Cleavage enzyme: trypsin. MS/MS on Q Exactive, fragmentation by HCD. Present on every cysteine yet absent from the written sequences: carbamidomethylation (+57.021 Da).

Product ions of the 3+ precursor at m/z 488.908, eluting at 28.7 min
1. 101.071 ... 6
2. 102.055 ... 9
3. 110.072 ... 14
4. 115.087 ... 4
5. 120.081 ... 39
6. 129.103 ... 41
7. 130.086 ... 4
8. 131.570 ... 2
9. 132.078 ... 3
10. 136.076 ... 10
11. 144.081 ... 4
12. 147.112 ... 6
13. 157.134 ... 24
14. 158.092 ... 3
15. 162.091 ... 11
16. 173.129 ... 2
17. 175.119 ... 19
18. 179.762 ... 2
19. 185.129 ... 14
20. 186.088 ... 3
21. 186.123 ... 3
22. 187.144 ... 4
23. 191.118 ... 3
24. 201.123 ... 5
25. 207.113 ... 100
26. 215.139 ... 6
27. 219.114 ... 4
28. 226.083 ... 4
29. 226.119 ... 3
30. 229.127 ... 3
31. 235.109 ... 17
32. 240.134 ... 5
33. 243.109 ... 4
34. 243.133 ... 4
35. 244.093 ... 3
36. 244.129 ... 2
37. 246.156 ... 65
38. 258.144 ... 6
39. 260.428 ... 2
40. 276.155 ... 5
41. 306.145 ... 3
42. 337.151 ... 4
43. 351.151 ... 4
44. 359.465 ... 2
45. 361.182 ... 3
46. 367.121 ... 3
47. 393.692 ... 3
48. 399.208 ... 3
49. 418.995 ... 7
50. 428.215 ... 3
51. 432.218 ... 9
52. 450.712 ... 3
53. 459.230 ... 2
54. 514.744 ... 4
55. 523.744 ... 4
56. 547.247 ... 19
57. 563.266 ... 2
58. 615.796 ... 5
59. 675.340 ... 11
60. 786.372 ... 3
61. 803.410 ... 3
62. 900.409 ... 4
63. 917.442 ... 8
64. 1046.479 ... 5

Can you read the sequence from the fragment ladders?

The precursor at m/z 488.908 with charge 3+ has a neutral mass of 1463.702 Da.

y-ion series, C-terminus onward, starting at 19.018 (water plus a proton):
y1 175.119: +156.101 = R
y2 246.156: +71.037 = A
y3 361.182: +115.026 = D
y4 432.218: +71.036 = A
y5 547.247: +115.029 = D
y6 675.340: +128.093 = K
y7 803.410: +128.070 = Q
y8 917.442: +114.032 = N
y9 1046.479: +129.037 = E
MH+ exceeds the last y ion by 418.23, corresponding to a gap, not read here

b series (read from the N-terminus; start 1.007, a proton):
b2 235.109: +234.102 = a gap, perhaps A + Y, or F + S, or H + P
b3 306.145: +71.036 = A

b 306.145 plus y 1046.479 differs from the neutral mass plus two protons by 113.09 = L/I

The steps fix [gap 234.102]ALENQKDADAR, where a mass stands for residues that they leave open. Each L may be isoleucine.

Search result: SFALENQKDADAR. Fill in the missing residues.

The gap of 234.102 is SF, calculated 234.100.
Whole peptide: calculated 1463.700 Da, measured 1463.702.

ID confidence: 99%
Fragment ions: 101.071 = imm Q, 102.055 = imm E, 120.081 = imm F, 157.134 = int(AL-CO), 158.092 = y1-NH3+, 175.119 = y1+, 185.129 = int(AL), 191.118 = int(FA-CO), 207.113 = a2+, 215.139 = int(LE-CO), 219.114 = int(FA), 226.083 = int(EN-H2O), 229.127 = y2-NH3+, 235.109 = b2+, 243.109 = int(NQ), 243.133 = int(LE), 244.093 = int(EN), 244.129 = int(KD), 246.156 = y2+, 306.145 = b3+, 361.182 = y3+, 393.692 = y7-NH3++, 428.215 = int(ALEN), 432.218 = y4+, 450.712 = y8-NH3++, 459.230 = y8++, 514.744 = y9-H2O++, 523.744 = y9++, 547.247 = y5+, 615.796 = y11++, 675.340 = y6+, 786.372 = y7-NH3+, 803.410 = y7+, 900.409 = y8-NH3+, 917.442 = y8+, 1046.479 = y9+